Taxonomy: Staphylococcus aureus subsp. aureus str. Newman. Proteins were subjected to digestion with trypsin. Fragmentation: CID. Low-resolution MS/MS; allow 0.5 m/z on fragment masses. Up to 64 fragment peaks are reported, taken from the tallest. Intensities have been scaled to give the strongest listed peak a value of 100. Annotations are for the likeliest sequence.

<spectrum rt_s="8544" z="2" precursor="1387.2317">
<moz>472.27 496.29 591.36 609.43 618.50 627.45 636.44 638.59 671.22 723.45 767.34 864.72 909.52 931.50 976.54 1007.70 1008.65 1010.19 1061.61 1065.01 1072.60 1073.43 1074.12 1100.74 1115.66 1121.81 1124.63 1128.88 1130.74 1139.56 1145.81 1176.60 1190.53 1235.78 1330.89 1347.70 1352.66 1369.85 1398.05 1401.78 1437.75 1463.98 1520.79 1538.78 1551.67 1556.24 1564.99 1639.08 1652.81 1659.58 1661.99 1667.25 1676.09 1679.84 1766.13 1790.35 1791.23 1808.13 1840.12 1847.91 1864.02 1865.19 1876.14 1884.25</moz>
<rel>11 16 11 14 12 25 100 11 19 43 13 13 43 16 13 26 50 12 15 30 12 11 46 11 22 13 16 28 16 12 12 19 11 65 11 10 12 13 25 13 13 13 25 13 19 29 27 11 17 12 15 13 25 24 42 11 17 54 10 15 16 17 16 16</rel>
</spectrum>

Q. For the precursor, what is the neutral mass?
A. Applying (m/z − 1.00728) × 2 yields 2772.449 Da.

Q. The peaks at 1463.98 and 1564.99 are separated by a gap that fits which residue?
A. For a gap of 101.01, the match is threonine (T), with residue mass 101.05.

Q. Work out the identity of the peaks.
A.
- b5-H2O, 496.29
- b6-H2O, 609.43
- y5-H2O, 618.50
- b6, 627.45
- y5, 636.44
- y6, 723.45
- y7, 909.52
- y8, 1008.65
- y18(2+), 1074.12
- y9, 1121.81
- y19(2+), 1130.74
- y10, 1235.78
- y12, 1463.98
- b14-H2O, 1520.79
- b14, 1538.78
- y13, 1564.99
- b15, 1652.81
- y14-H2O, 1661.99
- y14, 1679.84
- b16, 1766.13
- y15, 1808.13
- b17-NH3, 1847.91

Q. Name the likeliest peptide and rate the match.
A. TVLAEIPEIQDTEVNIVWSPPWTK(+8.01), very high

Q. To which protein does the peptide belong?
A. MIP18 family-like domain-containing protein (NWMN_0843, A0A0H3KBT0), residues 68 to 91.

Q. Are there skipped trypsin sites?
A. No site was missed.

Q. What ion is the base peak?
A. The ion at m/z 636.44 is y5, corresponding to the last 5 residues (PPWTK), charge 1+.